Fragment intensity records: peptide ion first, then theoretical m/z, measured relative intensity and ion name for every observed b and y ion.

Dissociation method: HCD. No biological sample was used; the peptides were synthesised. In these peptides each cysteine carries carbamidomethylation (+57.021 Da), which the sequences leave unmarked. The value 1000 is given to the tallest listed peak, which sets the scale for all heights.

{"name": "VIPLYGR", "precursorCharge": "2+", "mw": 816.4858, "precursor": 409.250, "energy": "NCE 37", "data": [[175.119, 340, "y1"], [213.160, 90, "b2"], [232.140, 140, "y2"], [303.174, 110, "y5++"], [395.204, 910, "y3"], [508.288, 930, "y4"], [605.341, 1000, "y5"]]}

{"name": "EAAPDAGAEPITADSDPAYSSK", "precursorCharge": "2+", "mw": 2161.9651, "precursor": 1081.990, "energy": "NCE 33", "data": [[201.087, 103, "b2"], [272.124, 55, "b3"], [321.177, 175, "y3"], [484.240, 81, "y4"], [612.262, 95, "b7"], [652.330, 1000, "y6"], [683.299, 58, "b8"], [767.357, 57, "y7"], [812.342, 52, "b9"], [854.389, 126, "y8"], [969.416, 97, "y9"], [1040.453, 110, "y10"], [1141.501, 283, "y11"], [1351.638, 565, "y13"], [1480.680, 64, "y14"], [1608.702, 128, "b17"], [1608.739, 128, "y16"]]}

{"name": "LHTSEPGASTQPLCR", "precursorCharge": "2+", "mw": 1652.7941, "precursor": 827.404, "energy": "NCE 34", "data": [[175.119, 108, "y1"], [251.150, 635, "b2"], [352.198, 166, "b3"], [545.286, 80, "y4"], [568.273, 109, "b5"], [1086.536, 1000, "y10"], [1215.579, 98, "y11"], [1302.611, 193, "y12"], [1403.658, 578, "y13"]]}

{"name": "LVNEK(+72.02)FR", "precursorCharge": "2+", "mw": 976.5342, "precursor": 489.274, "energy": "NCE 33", "data": [[175.119, 66, "y1"], [213.160, 102, "b2"], [322.187, 57, "y2"], [327.203, 15, "b3"], [383.198, 6, "y5++"], [432.732, 5, "y6++"], [456.245, 3, "b4"], [522.303, 122, "y3"], [651.346, 120, "y4"], [765.389, 1000, "y5"], [864.457, 174, "y6"]]}

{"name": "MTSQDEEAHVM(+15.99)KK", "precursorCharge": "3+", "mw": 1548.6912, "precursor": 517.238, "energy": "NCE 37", "data": [[147.113, 694, "y1"], [233.095, 1000, "b2"], [275.208, 612, "y2"], [329.689, 143, "y5++"], [365.207, 204, "y6++"], [422.243, 959, "y3"], [429.729, 61, "y7++"], [494.250, 224, "y8++"], [521.312, 796, "y4"], [551.763, 592, "y9++"], [615.793, 245, "y10++"], [658.370, 755, "y5"], [659.309, 918, "y11++"], [709.833, 469, "y12++"], [729.408, 837, "y6"], [858.450, 551, "y7"], [987.493, 469, "y8"], [1102.520, 816, "y9"], [1230.578, 61, "y10"]]}

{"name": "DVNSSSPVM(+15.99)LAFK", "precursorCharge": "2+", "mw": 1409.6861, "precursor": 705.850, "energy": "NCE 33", "data": [[147.113, 433, "y1"], [215.103, 773, "b2"], [294.181, 311, "y2"], [329.146, 371, "b3"], [365.218, 234, "y3"], [411.233, 223, "y7++"], [416.178, 168, "b4"], [478.302, 183, "y4"], [625.338, 175, "y5"], [648.337, 50, "y12++"], [821.459, 1000, "y7"], [908.491, 602, "y8"], [995.523, 573, "y9"], [1082.555, 330, "y10"], [1196.598, 259, "y11"]]}

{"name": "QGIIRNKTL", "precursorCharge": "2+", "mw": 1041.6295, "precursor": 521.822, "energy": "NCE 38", "data": [[132.102, 468, "y1"], [186.087, 494, "b2"], [233.150, 722, "y2"], [299.171, 354, "b3"], [316.198, 51, "y5++"], [341.703, 51, "b6++"], [361.245, 63, "y3"], [456.275, 772, "b8++"], [457.793, 51, "y8++"], [475.287, 51, "y4"], [568.357, 354, "b5"], [631.389, 709, "y5"], [682.399, 1000, "b6"], [744.473, 962, "y6"], [810.494, 506, "b7"], [857.557, 595, "y7"], [911.542, 63, "b8"], [914.578, 874, "y8"]]}

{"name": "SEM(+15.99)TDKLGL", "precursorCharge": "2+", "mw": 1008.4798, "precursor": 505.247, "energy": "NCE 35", "data": [[132.102, 420, "y1"], [189.123, 580, "y2"], [217.082, 1000, "b2"], [302.207, 70, "y3"], [364.117, 330, "b3"], [397.210, 130, "y7++"], [430.302, 310, "y4"], [461.731, 40, "y8++"], [465.165, 50, "b4"], [545.329, 610, "y5"], [580.192, 90, "b5"], [646.377, 730, "y6"], [708.287, 50, "b6"], [793.412, 630, "y7"], [821.371, 110, "b7"], [878.392, 90, "b8"]]}

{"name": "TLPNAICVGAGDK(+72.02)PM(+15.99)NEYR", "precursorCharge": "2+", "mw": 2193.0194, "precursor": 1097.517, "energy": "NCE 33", "data": [[175.119, 332, "y1"], [215.139, 132, "b2"], [338.182, 317, "y2"], [467.225, 96, "y3"], [497.272, 291, "b5"], [581.268, 177, "y4"], [610.356, 107, "b6"], [733.869, 210, "b14++"], [825.356, 593, "y6"], [1025.472, 466, "y7"], [1140.499, 107, "y8"], [1197.521, 400, "y9"], [1268.558, 154, "y10"], [1325.579, 1000, "y11"], [1424.647, 359, "y12"]]}

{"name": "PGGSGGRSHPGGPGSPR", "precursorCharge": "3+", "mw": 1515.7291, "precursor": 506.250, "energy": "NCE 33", "data": [[155.081, 80, "b2"], [175.119, 20, "y1"], [212.103, 50, "b3"], [257.143, 10, "y5++"], [272.172, 10, "y2"], [362.690, 290, "y8++"], [397.189, 60, "b9++"], [416.225, 20, "y4"], [474.226, 30, "b11++"], [502.736, 20, "b12++"], [513.278, 70, "y5"], [570.299, 100, "y6"], [581.297, 20, "y12++"], [609.808, 60, "y13++"], [627.321, 180, "y7"], [653.324, 70, "y14++"], [656.311, 10, "b8"], [681.835, 270, "y15++"], [710.345, 1000, "y16++"], [724.374, 140, "y8"], [793.370, 260, "b9"], [861.433, 10, "y9"], [948.465, 10, "y10"]]}

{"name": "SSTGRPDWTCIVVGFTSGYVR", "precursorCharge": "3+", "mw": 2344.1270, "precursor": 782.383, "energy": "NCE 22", "data": [[175.119, 40, "y1"], [274.187, 20, "y2"], [415.214, 30, "y7++"], [493.259, 120, "y9++"], [494.272, 140, "y4"], [542.793, 20, "y10++"], [574.743, 110, "b10++"], [581.304, 150, "y5"], [631.285, 490, "b11++"], [680.819, 820, "b12++"], [682.352, 190, "y6"], [730.354, 510, "b13++"], [758.864, 280, "b14++"], [829.420, 240, "y7"], [832.398, 80, "b15++"], [882.922, 90, "b16++"], [886.442, 1000, "y8"], [985.510, 430, "y9"], [988.448, 60, "b9"], [1036.481, 30, "b19++"], [1084.579, 190, "y10"], [1148.479, 70, "b10"], [1261.563, 90, "b11"], [1360.631, 90, "b12"]]}